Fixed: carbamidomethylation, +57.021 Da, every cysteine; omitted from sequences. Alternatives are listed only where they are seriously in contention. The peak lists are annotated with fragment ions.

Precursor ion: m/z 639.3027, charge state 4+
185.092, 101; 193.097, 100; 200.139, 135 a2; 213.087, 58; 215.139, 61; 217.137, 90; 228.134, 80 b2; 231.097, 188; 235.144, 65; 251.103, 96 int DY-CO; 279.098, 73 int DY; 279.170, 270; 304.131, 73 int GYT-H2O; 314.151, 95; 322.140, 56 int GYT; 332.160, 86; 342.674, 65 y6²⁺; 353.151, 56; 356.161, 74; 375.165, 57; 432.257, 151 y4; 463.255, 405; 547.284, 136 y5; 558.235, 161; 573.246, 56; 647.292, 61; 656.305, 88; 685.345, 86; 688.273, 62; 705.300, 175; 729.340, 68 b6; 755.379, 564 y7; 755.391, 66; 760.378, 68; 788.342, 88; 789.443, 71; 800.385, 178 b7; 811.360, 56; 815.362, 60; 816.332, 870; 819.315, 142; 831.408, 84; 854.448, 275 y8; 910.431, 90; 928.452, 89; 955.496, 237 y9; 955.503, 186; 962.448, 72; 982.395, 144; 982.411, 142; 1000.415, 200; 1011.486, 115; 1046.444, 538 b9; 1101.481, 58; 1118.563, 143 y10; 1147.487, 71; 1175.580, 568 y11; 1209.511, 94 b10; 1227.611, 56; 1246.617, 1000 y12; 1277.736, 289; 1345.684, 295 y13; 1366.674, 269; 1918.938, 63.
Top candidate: NIKEEDAMDYVAGYTVAHDVSAR 99%
Precursor error: +0.4 ppm
Matched intensity: 46%
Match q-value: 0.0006
From protein: Fumarylacetoacetase-like C-terminal domain-containing protein (NEMVEDRAFT_v1g245160, A7SGM7)
Precursor neutral mass: 2553.182 Da

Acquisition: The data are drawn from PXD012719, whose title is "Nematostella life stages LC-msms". Source species: Nematostella vectensis. Peptides were generated by digestion with trypsin. MS instrument: Q Exactive. Fragments with a clear isotope pattern were recalculated as singly charged ions.